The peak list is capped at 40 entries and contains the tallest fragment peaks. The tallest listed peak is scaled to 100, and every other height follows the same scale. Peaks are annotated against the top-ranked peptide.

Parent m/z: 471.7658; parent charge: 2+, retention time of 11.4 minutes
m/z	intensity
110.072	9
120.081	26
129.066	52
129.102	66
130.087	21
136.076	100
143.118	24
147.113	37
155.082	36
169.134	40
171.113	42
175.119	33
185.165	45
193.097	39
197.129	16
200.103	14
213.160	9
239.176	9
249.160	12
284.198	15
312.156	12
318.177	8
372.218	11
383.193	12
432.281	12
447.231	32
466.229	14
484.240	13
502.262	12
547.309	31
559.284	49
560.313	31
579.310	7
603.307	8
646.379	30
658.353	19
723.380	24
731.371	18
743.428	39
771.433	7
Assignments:
m/z 147.113: y1 +K
m/z 432.281: y4 +ATI
m/z 547.309: y5 +D
m/z 646.379: y6 +V
m/z 743.428: y7 +P
m/z 372.218: y7²⁺
m/z 129.066: b2 +AG
m/z 200.103: b3 +A
m/z 129.102: y1-H2O
m/z 130.087: y1-NH3
m/z 312.156: int(PVD)
m/z 383.193: int(APVD)
m/z 484.240: int(PVDAT)
ID: AGAPVDATIK - firm, 99%
Formula: C41H71N11O14
Mass error: -1.2 ppm
Cleavages seen: 6 of 9
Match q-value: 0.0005
Order taken from the database: A1-G2, A7-I9

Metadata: The protein sample was treated with trypsin for digestion. The instrument used was Q Exactive.